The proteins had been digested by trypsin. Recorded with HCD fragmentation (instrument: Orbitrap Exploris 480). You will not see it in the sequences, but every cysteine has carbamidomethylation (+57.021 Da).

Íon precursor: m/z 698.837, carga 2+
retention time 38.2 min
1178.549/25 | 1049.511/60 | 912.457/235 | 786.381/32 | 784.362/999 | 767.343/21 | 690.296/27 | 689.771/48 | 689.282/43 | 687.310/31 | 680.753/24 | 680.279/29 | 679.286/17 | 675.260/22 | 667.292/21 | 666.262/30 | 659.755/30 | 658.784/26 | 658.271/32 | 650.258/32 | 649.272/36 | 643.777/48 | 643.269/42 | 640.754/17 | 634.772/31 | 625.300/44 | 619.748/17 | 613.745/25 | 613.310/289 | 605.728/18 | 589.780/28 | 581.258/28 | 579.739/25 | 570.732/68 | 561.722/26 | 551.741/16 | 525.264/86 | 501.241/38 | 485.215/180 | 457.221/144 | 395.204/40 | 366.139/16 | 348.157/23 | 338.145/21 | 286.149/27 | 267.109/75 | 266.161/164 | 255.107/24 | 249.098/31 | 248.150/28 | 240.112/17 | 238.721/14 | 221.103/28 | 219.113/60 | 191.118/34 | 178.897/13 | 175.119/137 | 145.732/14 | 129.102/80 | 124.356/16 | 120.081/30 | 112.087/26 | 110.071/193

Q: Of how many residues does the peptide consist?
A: It has 11 residues.

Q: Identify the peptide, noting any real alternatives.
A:
1. FAEHKPGEYYR [0.99]

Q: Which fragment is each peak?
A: 110.071 Imm-H, 112.087 Imm-R-17, 120.081 Imm-F, 175.119 y1, 191.118 a2, 219.113 b2, 249.098 internal EH-18, 266.161 internal HK, 267.109 internal EH, 338.145 internal AEH, 348.157 b3, 395.204 internal EHK, 457.221 a4, 485.215 b4, 501.241 y3, 525.264 y8^2, 589.780 y9^2, 613.310 b5, 625.300 y10^2, 687.310 y5, 767.343 y6-17, 784.362 y6, 912.457 y7, 1049.511 y8, 1178.549 y9

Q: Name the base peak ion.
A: The annotation at m/z 784.362 is y6, which stands for the last 6 residues (PGEYYR), charge 1+.